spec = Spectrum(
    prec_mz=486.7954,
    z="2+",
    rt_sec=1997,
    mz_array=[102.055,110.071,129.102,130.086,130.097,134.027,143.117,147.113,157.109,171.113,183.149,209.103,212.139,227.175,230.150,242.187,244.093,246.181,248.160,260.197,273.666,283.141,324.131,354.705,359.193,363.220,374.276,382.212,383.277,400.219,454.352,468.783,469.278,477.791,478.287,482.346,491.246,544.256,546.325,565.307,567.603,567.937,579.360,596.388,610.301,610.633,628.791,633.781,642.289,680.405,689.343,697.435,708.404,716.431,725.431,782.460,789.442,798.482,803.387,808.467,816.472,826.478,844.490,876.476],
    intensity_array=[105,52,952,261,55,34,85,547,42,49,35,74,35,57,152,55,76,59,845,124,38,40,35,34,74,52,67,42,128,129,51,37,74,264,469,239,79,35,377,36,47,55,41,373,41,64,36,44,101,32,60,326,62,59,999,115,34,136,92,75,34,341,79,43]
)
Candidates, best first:
1. RILVNETK	99%
Modified residues: none | Elemental formula: C42H77N13O13 | Precursor mass error: -0.1 ppm | Cleavages seen: 5 of 7 | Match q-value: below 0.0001 | Residues whose order the peaks leave open: R1-L3
Matched peaks:
ion	m/z
Imm-E	102.055
y1-18	129.102
y1-17	130.086
y1	147.113
internal IL	227.175
y2-18	230.150
internal NE	244.093
y2	248.160
b6-17^2	354.705
y3-18	359.193
b6^2	363.220
b3	383.277
a4	454.352
p-18^2	477.791
p-17^2	478.287
b4	482.346
y4	491.246
b5-17	579.360
b5	596.388
a6	697.435
b6-17	708.404
b6	725.431
a7	798.482
b7-18	808.467
b7	826.478

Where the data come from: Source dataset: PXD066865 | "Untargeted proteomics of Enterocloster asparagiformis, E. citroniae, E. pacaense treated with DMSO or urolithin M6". Sample conditions: material: cell lysate; treatment: vehicle (DMSO); time: 4 h. Proteins were proteolysed with trypsin. The mass spectrometer was Orbitrap Fusion.